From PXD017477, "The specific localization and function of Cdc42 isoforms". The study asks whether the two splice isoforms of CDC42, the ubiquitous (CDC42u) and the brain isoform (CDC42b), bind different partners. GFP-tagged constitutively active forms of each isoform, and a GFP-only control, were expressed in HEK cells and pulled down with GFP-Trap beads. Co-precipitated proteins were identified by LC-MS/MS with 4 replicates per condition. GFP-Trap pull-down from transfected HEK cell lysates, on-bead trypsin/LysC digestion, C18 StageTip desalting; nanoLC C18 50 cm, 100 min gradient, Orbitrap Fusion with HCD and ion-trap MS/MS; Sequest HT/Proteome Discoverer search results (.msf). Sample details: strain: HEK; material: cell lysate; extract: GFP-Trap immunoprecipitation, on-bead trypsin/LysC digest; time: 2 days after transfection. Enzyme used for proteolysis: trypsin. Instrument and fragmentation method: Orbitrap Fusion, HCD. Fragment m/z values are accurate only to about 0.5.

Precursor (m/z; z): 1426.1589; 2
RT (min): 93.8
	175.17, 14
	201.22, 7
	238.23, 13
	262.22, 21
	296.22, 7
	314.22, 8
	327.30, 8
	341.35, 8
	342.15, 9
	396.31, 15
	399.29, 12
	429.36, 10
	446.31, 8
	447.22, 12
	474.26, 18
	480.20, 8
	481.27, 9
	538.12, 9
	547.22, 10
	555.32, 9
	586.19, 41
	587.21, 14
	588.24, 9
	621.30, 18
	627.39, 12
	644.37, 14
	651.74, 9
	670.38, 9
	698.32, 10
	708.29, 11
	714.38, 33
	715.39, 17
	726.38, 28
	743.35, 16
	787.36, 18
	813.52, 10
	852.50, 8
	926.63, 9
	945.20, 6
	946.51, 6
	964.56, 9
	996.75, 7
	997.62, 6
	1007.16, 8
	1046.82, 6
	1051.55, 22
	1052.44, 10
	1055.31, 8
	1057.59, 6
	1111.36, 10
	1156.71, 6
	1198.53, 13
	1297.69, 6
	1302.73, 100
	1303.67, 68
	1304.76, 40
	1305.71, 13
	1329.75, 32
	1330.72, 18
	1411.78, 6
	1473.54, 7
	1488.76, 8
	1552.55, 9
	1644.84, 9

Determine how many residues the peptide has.
Peptide length = 27 residues.

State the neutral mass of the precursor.
From (m/z − 1.00728) × 2 we get 2850.303 Da.

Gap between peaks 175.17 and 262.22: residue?
Gap of 87.05 observed, consistent with residue mass 87.03 for serine (S).

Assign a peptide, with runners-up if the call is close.
ANGVASSGVPQEAENEFLSLDDFPDSR
How sure: 98%
Competing matches: none close

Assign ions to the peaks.
y1+ at 175.17, y2+ at 262.22, y4+ at 474.26, y5+ at 621.30, y8+ at 964.56, y9+ at 1051.55, y18++ at 1055.31, b4+ at 342.15, b8+ at 644.37, b9+ at 743.35, b14+ at 1297.69, b15+ at 1411.78, y8-H2O+ at 946.51, b5-NH3+ at 396.31, b8-NH3+ at 627.39, b9-NH3+ at 726.38, a4+ at 314.22, y9+ isotope at 1052.44

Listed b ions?
b4, b8, b9, b14 and b15.

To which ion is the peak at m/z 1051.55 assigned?
The ion at m/z 1051.55 is y9+, corresponding to the last 9 residues (SLDDFPDSR), charge 1+.

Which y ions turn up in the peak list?
y1, y2, y4, y5, y8, y9 and y18.